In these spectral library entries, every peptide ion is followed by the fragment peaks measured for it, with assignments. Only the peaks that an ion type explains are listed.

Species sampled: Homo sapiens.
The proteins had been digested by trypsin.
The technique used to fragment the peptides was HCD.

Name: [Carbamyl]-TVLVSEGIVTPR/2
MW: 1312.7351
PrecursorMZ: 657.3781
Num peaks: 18
145.061 5 b1
175.119 24 y1
226.119 93 b2-H2O
244.130 50 b2
255.146 12 y2-NH3
272.172 24 y2
329.218 8 a3
357.214 65 b3
373.220 14 y3
456.283 17 b4
472.288 10 y4
642.394 36 y6
771.437 22 y7
840.464 7 y8-H2O
858.470 100 y8
939.527 11 y9-H2O
957.538 58 y9
1070.623 17 y10
ID confidence: very high, 99%